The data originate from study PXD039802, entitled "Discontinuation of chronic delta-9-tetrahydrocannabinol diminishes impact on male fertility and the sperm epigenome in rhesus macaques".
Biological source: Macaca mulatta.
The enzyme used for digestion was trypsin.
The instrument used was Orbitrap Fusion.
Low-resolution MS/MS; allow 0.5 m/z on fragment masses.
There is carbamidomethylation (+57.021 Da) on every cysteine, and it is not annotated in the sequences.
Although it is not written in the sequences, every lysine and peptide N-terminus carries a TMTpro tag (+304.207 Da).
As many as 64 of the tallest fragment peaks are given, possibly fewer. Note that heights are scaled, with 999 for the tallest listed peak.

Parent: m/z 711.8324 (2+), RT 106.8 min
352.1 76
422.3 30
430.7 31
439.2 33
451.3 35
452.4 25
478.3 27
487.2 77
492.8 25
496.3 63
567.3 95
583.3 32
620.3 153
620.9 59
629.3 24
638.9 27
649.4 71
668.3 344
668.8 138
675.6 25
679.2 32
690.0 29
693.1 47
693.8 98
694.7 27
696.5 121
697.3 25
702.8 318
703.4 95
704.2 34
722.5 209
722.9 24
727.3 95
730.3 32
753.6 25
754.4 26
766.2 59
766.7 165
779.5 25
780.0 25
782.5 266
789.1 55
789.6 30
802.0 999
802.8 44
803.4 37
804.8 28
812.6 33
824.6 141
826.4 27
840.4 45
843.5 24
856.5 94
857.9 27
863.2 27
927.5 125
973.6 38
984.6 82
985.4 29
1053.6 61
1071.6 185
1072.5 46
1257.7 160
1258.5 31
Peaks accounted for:
| m/z | ion |
|---|---|
| 352.1 | y2 +WM[Oxidation] |
| 439.2 | y3 +S |
| 496.3 | y4 +G |
| 567.3 | y5 +A |
| 727.3 | y6 +C |
| 840.4 | y7 +L |
| 452.4 | b1 +F |
| 583.3 | b2 +M |
| 696.5 | b3 +L |
| 856.5 | b4 +C |
| 927.5 | b5 +A |
| 984.6 | b6 +G |
| 1071.6 | b7 +S |
| 1257.7 | b8 +W |
| 478.3 | y4-H2O |
| 1053.6 | b7-H2O |
| 668.3 | a3 |
| 702.8 | precursor-H2O(2+) |
| 985.4 | b6 iso1 |
| 1072.5 | b7 iso1 |
| 1258.5 | b8 iso1 |
Top hit: FMLCAGSWM[Oxidation]
Estimated confidence: 99%
Precursor error: +2.5 ppm | Matched intensity: 38% | Cleavages seen: 8 of 8 | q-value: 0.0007 | Precursor neutral mass: 1421.650 Da | Order taken from the database: none